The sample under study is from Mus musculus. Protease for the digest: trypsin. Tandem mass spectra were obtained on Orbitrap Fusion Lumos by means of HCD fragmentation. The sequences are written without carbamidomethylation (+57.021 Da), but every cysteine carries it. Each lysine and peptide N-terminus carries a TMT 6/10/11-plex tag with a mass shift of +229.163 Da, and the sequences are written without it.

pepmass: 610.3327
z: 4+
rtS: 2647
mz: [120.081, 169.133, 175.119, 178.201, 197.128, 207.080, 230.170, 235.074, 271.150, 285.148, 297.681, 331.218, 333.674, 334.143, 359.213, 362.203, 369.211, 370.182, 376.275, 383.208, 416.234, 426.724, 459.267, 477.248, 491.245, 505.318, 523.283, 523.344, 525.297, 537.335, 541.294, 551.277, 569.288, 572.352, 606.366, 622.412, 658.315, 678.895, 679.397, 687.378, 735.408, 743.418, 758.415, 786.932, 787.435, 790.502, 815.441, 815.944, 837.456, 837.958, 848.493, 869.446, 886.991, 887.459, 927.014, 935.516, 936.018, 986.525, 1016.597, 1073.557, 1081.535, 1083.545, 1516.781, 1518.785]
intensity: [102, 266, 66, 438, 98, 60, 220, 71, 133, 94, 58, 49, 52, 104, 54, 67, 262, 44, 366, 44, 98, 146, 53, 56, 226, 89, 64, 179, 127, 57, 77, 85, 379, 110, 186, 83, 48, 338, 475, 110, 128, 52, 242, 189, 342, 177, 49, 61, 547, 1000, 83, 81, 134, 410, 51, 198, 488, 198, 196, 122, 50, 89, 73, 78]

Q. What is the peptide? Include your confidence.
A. EGH[Oxidation]PVTSEPSRPEPAVFK
P(correct): 90%

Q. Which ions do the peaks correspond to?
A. 120.08 = immonium F; 230.17 = whole tag; 285.15 = b3^2+; 331.22 = a1; 333.67 = b4^2+; 359.21 = b1; 376.28 = y1; 383.21 = b5^2+; 416.23 = b2; 477.25 = b7^2+; 523.34 = y2; 541.29 = a3; 551.28 = b3-H2O; 569.29 = b3; 622.41 = y3; 678.90 = y10^2+; 679.40 = y10^2+ iso1; 743.42 = y11^2+; 786.93 = y12^2+; 787.44 = y12^2+ iso1; 790.50 = y5; 837.46 = y13^2+; 837.96 = y13^2+ iso1; 886.99 = y14^2+; 935.52 = y15^2+; 1016.60 = y7

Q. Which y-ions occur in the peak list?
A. y1, y2, y3, y5, y7, y10, y11, y12, y13, y14 and y15.

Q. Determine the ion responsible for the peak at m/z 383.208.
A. The ion observed at m/z 383.208 is b5^2+. It represents the first 5 residues (EGHPV), charge 2+.

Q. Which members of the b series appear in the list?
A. b1, b2, b3, b4, b5 and b7.

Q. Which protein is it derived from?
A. Thiosulfate sulfurtransferase (Tst, P52196), residues 137 to 154.